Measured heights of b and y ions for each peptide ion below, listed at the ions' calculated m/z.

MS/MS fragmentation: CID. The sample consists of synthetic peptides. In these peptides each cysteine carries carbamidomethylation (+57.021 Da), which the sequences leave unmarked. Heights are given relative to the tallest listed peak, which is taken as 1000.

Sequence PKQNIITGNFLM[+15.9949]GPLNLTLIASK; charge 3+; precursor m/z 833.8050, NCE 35
234.145, 2 y2; 266.179, 2 y5²⁺; 291.174, 10 b5²⁺; 305.182, 158 y3
354.214, 21 b3; 373.245, 8 y7²⁺; 398.240, 4 b7²⁺; 418.266, 126 y4
430.266, 15 y8²⁺; 468.257, 38 b4; 486.808, 72 y9²⁺; 531.350, 86 y5
535.334, 99 y10²⁺; 557.306, 155 b10²⁺; 563.845, 172 y11²⁺; 581.341, 228 b5
613.848, 134 b11²⁺; 632.398, 230 y6; 637.363, 251 y12²⁺; 687.366, 149 b12²⁺
693.905, 173 y13²⁺; 694.425, 429 b6; 715.877, 143 b13²⁺; 745.482, 189 y7
764.403, 76 b14²⁺; 767.439, 111 y14²⁺; 795.472, 224 b7; 820.945, 87 b15²⁺
824.461, 215 y15²⁺; 852.494, 99 b8; 852.971, 99 y16²⁺; 859.525, 236 y8
877.967, 102 b16²⁺; 903.495, 297 y17²⁺; 934.509, 116 b17²⁺; 960.037, 164 y18²⁺
966.537, 131 b9; 972.609, 76 y9; 1016.579, 43 y19²⁺; 1041.574, 148 b19²⁺
1069.662, 456 y10; 1073.601, 37 y20²⁺; 1098.116, 303 b20²⁺; 1113.605, 173 b10
1126.683, 1000 y11; 1133.635, 101 b21²⁺; 1137.630, 81 y21²⁺; 1177.151, 45 b22²⁺
1201.677, 20 y22²⁺; 1226.689, 167 b11; 1273.718, 430 y12; 1373.725, 88 b12
1386.802, 62 y13; 1430.746, 35 b13; 1527.799, 9 b14; 1533.871, 13 y14
1647.914, 1 y15; 1805.983, 3 y17

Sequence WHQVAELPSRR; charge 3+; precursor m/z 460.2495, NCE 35
166.114, 9 y2²⁺; 175.119, 38 y1; 209.630, 2 y3²⁺; 258.156, 114 y4²⁺
276.140, 3 b4²⁺; 311.658, 3 b5²⁺; 314.698, 900 y5²⁺; 324.146, 558 b2
331.220, 4 y2; 376.180, 9 b6²⁺; 379.219, 13 y6²⁺; 414.738, 56 y7²⁺
418.252, 19 y3; 432.722, 25 b7²⁺; 452.204, 91 b3; 464.272, 22 y8²⁺
481.248, 3 b8²⁺; 515.305, 84 y4; 528.301, 1000 y9²⁺; 551.273, 22 b4
596.831, 434 y10²⁺; 602.815, 28 b10²⁺; 622.310, 9 b5; 628.389, 11 y5
751.352, 160 b6; 757.432, 1 y6; 828.469, 2 y7; 864.436, 13 b7
927.537, 1 y8; 1048.521, 1 b9

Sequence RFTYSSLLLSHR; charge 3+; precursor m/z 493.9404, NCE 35
175.119, 106 y1; 200.109, 66 y3²⁺; 256.651, 70 y4²⁺; 284.648, 24 b4²⁺
304.177, 52 b2; 312.178, 177 y2; 313.193, 157 y5²⁺; 328.164, 29 b5²⁺
369.735, 64 y6²⁺; 399.210, 762 y3; 405.224, 133 b3; 413.251, 68 y7²⁺
428.222, 167 b7²⁺; 456.767, 139 y8²⁺; 484.764, 792 b8²⁺; 512.294, 1000 y4
538.298, 61 y9²⁺; 541.306, 98 b9²⁺; 568.288, 63 b4; 625.378, 542 y5
653.351, 98 b11²⁺; 655.320, 70 b5; 662.356, 52 y11²⁺; 738.462, 20 y6
742.352, 338 b6; 825.494, 10 y7; 855.436, 551 b7; 912.526, 4 y8
968.520, 173 b8; 1081.604, 13 b9; 1168.636, 5 b10

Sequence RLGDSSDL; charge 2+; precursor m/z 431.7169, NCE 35
132.102, 139 y1; 247.129, 191 y2; 265.140, 4 b5²⁺; 270.192, 33 b2
308.656, 2 b6²⁺; 327.214, 17 b3; 334.161, 29 y3; 366.170, 164 b7²⁺
421.193, 34 y4; 442.241, 51 b4; 529.273, 68 b5; 536.220, 7 y5
593.241, 17 y6; 616.305, 237 b6; 706.325, 1 y7; 731.332, 1000 b7

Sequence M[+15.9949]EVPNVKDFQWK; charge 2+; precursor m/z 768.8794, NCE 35
277.085, 138 b2; 333.192, 83 y2; 376.154, 399 b3; 426.224, 2 y6²⁺
461.251, 11 y3; 473.206, 6 b4; 532.780, 1 y8²⁺; 581.306, 315 y9²⁺
587.249, 23 b5; 602.787, 1 b10²⁺; 608.319, 316 y4; 630.840, 388 y10²⁺
686.318, 97 b6; 695.827, 38 b11²⁺; 723.346, 174 y5; 814.413, 12 b7
851.441, 141 y6; 929.440, 197 b8; 950.509, 56 y7; 1064.552, 35 y8
1076.508, 21 b9; 1161.605, 1000 y9; 1204.567, 77 b10; 1260.674, 54 y10
1389.716, 1 y11; 1390.646, 40 b11

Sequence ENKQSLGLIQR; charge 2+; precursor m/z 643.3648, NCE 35
244.093, 22 b2; 294.143, 4 b5²⁺; 303.178, 194 y2; 350.229, 2 y6²⁺
350.685, 2 b6²⁺; 372.188, 53 b3; 379.196, 2 b7²⁺; 416.262, 243 y3
457.775, 36 y8²⁺; 492.280, 3 b9²⁺; 500.246, 186 b4; 521.822, 659 y9²⁺
529.346, 112 y4; 556.309, 11 b10²⁺; 578.844, 780 y10²⁺; 586.367, 779 y5
587.278, 269 b5; 699.451, 276 y6; 700.362, 169 b6; 757.384, 21 b7
786.483, 1000 y7; 870.468, 39 b8; 914.542, 816 y8; 983.552, 62 b9
1042.637, 52 y9; 1111.611, 66 b10; 1156.680, 2 y10

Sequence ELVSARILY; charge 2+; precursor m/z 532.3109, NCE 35
182.081, 593 y1; 243.134, 277 b2; 295.165, 414 y2; 342.202, 152 b3
385.232, 60 b7²⁺; 408.249, 76 y3; 411.248, 270 y7²⁺; 429.234, 43 b4
441.774, 323 b8²⁺; 467.790, 13 y8²⁺; 500.271, 39 b5; 564.350, 364 y4
635.388, 242 y5; 656.373, 55 b6; 722.420, 1000 y6; 769.457, 251 b7
821.488, 466 y7; 882.541, 498 b8; 934.572, 1 y8

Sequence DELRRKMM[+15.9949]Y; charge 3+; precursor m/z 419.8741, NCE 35
182.081, 504 y1; 245.077, 89 b2; 257.635, 20 b4²⁺; 294.630, 20 y4²⁺
329.117, 115 y2; 358.161, 66 b3; 372.680, 102 y5²⁺; 465.253, 24 b7²⁺
507.273, 822 y7²⁺; 514.262, 85 b4; 538.771, 1000 b8²⁺; 571.794, 207 y8²⁺
670.363, 1 b5; 744.353, 2 y5; 798.458, 5 b6; 929.499, 3 b7

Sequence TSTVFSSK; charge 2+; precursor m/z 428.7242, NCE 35
147.113, 41 y1; 189.087, 419 b2; 234.145, 31 y2; 284.160, 28 y5²⁺
290.135, 21 b3; 321.177, 90 y3; 334.684, 55 y6²⁺; 378.200, 34 y7²⁺
389.203, 83 b4; 468.245, 323 y4; 536.271, 23 b5; 567.314, 188 y5
623.304, 12 b6; 668.361, 1000 y6; 710.336, 34 b7; 755.393, 69 y7

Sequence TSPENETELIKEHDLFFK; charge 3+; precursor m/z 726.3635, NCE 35
221.128, 1 y3²⁺; 286.140, 38 b3; 294.181, 19 y2; 335.184, 3 y5²⁺
403.713, 5 y6²⁺; 415.182, 4 b4; 441.250, 9 y3; 468.235, 11 y7²⁺
529.225, 11 b5; 532.282, 23 y8²⁺; 554.334, 12 y4; 588.824, 9 y9²⁺
621.814, 6 b11²⁺; 645.366, 23 y10²⁺; 658.268, 73 b6; 669.361, 24 y5
686.336, 13 b12²⁺; 754.865, 4 b13²⁺; 759.316, 6 b7; 760.411, 20 y12²⁺
806.420, 14 y6; 812.378, 7 b14²⁺; 824.933, 18 y13²⁺; 881.954, 73 y14²⁺
888.358, 1 b8; 935.462, 9 y7; 942.455, 5 b16²⁺; 946.475, 26 y15²⁺
995.002, 1000 y16²⁺; 1001.442, 3 b9; 1015.989, 11 b17²⁺; 1038.518, 17 y17²⁺
1063.557, 13 y8; 1114.526, 4 b10; 1176.641, 4 y9; 1242.621, 1 b11